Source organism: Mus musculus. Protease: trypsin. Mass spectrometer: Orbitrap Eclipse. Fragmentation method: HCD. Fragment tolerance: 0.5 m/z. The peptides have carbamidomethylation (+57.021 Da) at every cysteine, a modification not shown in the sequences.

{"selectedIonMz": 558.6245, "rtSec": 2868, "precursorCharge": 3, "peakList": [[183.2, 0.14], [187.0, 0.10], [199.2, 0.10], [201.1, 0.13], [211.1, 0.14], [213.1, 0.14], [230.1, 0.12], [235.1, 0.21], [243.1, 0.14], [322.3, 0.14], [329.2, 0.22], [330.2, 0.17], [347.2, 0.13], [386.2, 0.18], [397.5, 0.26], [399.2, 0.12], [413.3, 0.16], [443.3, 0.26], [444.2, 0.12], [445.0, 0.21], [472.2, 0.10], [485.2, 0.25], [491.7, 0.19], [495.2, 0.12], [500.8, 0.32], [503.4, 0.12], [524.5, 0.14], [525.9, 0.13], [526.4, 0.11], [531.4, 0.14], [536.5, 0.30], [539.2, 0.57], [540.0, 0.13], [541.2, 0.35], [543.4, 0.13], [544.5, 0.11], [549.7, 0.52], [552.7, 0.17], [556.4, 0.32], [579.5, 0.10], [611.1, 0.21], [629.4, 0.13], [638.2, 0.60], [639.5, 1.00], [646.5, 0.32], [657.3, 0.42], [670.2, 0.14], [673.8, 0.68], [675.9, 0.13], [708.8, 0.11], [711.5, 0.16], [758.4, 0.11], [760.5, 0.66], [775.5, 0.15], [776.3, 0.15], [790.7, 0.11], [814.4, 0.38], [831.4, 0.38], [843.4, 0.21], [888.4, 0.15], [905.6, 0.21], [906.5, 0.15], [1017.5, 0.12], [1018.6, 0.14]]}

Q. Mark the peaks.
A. y3+ +EAK (347.2); y5+ +AL (531.4); y7+ +ND (760.5); y8+ +A (831.4); y9+ +W (1017.5); y13++ (708.8); b3+ +RTQ (386.2); b4+ +V (485.2); b5+ +A (556.4); b6+ +T (657.3); b7+ +W (843.4); y2-NH3+ (201.1); y4-NH3+ (443.3); b7-H2O++ (413.3); a2+ (230.1); b6++ or y3-H2O+ (329.2); a6+ or y6-NH3+ (629.4); precursor-H2O+++ (552.7)

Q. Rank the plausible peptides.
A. RTQVATWANDALEAK
Certainty: 99%

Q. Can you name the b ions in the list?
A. b3, b4, b5, b6 and b7.

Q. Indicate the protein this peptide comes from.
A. Probable RNA-binding protein 19 (Rbm19, Q8R3C6), residues 142 to 156.